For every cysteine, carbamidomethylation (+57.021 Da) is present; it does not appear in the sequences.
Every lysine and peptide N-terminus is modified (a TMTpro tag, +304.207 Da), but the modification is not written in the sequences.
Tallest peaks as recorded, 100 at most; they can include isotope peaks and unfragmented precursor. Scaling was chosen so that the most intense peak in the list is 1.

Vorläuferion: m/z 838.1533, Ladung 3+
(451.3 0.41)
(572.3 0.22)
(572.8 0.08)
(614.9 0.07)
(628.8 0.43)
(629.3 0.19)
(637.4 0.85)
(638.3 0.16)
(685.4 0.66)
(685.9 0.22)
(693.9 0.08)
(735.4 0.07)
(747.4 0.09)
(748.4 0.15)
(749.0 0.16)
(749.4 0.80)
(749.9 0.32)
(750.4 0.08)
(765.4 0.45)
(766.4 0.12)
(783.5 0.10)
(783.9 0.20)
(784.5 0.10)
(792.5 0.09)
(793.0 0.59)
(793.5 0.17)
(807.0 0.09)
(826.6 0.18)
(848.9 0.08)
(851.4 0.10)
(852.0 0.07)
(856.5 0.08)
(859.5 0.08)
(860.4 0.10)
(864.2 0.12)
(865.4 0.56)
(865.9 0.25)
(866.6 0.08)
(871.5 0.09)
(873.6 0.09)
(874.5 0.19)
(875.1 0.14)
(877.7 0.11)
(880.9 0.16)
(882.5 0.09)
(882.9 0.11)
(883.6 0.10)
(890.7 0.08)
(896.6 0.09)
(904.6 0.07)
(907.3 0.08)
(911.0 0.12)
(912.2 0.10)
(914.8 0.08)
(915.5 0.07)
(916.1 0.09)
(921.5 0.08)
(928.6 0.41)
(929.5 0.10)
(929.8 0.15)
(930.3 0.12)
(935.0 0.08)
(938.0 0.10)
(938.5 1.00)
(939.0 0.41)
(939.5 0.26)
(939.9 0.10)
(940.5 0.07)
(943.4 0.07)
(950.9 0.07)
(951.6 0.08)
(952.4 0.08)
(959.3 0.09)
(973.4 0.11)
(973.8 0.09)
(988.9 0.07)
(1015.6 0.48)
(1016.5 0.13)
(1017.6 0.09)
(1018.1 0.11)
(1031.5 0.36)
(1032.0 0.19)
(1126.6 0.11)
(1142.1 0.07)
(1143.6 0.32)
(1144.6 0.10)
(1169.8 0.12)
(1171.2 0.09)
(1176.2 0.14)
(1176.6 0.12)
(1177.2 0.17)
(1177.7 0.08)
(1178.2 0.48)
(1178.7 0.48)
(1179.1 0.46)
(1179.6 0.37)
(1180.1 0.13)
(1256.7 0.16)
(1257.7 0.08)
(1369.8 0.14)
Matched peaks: 451.3 is y1 | 572.3 is y6^2+ or b4^2+ | 628.8 is y7^2+ | 637.4 is y2 | 638.3 is y2 isotope | 685.4 is y8^2+ or b6^2+ | 747.4 is y3-18 | 748.4 is y3-17 | 749.4 is b7^2+ | 749.9 is y9^2+ | 765.4 is y3 | 766.4 is y3 isotope | 793.0 is b8^2+ | 807.0 is y10^2+ | 874.5 is b9^2+ | 928.6 is y4 | 929.5 is y4 isotope | 938.5 is b10^2+ | 1015.6 is y5 | 1016.5 is y5 isotope | 1031.5 is b11^2+ | 1126.6 is y6-17 or b4-17 | 1143.6 is y6 | 1144.6 is y6 isotope | 1256.7 is y7 or b5 | 1369.8 is y8 or b6
Peptide call: KYNELLQSYQWK (almost certain)
Elemental formula: C99[13C]21H185N21[15N]6O30
Calculated monoisotopic mass: 2511.4307 Da
Bond coverage: 9 of 11
Taxon: Macaca mulatta
Neutral mass: 2511.438 Da
Stretches of unproven order: K1-Y2, E4-L5

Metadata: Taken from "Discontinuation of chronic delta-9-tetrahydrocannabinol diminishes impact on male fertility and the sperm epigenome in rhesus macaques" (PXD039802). Organism of origin: Macaca mulatta. The sample: run type: fraction series; material: seminal fluid; mixed conditions: pre-THC, moderate THC, heavy THC and post-discontinuation samples plus pooled reference. Enzyme: trypsin. Spectra from Orbitrap Fusion. Fragment tolerance: 0.5 m/z.